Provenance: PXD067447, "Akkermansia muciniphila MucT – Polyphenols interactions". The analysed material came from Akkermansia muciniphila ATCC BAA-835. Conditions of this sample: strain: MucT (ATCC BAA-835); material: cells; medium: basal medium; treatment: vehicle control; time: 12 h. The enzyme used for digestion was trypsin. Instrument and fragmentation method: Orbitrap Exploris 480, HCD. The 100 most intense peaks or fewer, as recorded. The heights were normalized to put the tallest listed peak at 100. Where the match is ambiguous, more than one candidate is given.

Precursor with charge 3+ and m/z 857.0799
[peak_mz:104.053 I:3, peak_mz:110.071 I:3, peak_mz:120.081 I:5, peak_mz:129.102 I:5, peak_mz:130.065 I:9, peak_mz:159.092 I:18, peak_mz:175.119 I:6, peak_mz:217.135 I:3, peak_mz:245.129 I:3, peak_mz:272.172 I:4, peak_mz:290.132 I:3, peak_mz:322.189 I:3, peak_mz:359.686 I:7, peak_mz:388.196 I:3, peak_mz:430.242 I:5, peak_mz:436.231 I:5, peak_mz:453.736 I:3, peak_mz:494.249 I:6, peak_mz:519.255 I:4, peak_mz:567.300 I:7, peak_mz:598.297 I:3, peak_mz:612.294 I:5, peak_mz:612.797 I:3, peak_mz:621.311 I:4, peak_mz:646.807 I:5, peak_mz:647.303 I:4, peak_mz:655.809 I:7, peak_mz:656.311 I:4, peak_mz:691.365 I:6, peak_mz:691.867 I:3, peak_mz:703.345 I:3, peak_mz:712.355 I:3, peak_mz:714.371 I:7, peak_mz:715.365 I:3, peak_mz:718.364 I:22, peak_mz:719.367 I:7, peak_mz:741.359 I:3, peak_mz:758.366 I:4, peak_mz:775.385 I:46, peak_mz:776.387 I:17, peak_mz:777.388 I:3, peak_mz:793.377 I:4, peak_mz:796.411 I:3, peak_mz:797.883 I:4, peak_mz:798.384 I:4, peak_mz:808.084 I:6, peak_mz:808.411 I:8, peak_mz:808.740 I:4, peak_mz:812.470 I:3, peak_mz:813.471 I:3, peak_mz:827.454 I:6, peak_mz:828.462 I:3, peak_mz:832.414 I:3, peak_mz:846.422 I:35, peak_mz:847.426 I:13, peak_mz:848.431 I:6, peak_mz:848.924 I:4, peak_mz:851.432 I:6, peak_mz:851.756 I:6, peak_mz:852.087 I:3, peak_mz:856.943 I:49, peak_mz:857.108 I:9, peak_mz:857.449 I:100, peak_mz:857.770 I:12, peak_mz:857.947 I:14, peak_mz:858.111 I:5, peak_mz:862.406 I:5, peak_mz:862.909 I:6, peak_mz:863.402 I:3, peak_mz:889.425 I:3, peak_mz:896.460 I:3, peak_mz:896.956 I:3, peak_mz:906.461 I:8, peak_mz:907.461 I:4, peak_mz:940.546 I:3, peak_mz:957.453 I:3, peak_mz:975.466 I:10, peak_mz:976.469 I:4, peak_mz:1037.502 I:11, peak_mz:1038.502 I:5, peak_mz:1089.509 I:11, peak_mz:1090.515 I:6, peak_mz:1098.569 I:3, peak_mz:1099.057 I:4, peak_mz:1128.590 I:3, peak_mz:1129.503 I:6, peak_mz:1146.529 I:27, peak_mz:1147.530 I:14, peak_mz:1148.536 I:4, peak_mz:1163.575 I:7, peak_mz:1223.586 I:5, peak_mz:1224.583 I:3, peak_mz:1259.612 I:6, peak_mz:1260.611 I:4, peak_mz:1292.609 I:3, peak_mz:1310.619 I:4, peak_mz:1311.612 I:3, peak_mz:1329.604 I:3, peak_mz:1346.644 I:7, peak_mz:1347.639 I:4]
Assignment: NKNHPCVIMWSLGNEAGPGQNFR [secure, 99%]
Mods: none; Molecular formula: C111H169N35O32S2; Calculated monoisotopic mass: 2568.2114 Da; Bonds covered: 16 of 22; Source protein: beta-galactosidase (Amuc_0824, B2UQC2); Neutral mass: 2568.218 Da; Order taken from the database: N1-H4, P5-V7, G19-Q20
Interpreted peaks: [(175.119, "y_1+"), (322.189, "y_2+"), (436.231, "y_3+"), (621.311, "y_5+"), (718.364, "y_6+"), (359.686, "y_6++"), (775.385, "y_7+"), (388.196, "y_7++"), (846.422, "y_8+"), (975.466, "y_9+"), (1089.509, "y_10+"), (1146.529, "y_11+"), (1259.612, "y_12+"), (1346.644, "y_13+"), (494.249, "b_4+"), (793.377, "b_7+"), (906.461, "b_8+"), (453.736, "b_8++"), (1037.502, "b_9+"), (519.255, "b_9++"), (1223.586, "b_10+"), (612.294, "b_10++"), (1310.619, "b_11+"), (655.809, "b_11++"), (712.355, "b_12++"), (797.883, "b_14++"), (862.406, "b_15++"), (957.453, "y_9-H2O+"), (1129.503, "y_11-NH3+"), (1292.609, "b_11-H2O+"), (646.807, "b_11-H2O++"), (703.345, "b_12-H2O++"), (104.053, "M immonium"), (110.071, "H immonium"), (120.081, "F immonium"), (159.092, "W immonium"), (612.797, "b_10++ isotope"), (647.303, "b_11-H2O++ isotope"), (656.311, "b_11++ isotope"), (719.367, "y_6+ isotope"), (776.387, "y_7+ isotope"), (777.388, "y_7+ 2nd isotope"), (798.384, "b_14++ isotope"), (847.426, "y_8+ isotope"), (848.431, "y_8+ 2nd isotope"), (862.909, "b_15++ isotope"), (907.461, "b_8+ isotope"), (976.469, "y_9+ isotope"), (1038.502, "b_9+ isotope"), (1090.515, "y_10+ isotope"), (1147.530, "y_11+ isotope"), (1148.536, "y_11+ 2nd isotope"), (1224.583, "b_10+ isotope"), (1260.611, "y_12+ isotope"), (1311.612, "b_11+ isotope"), (1347.639, "y_13+ isotope")]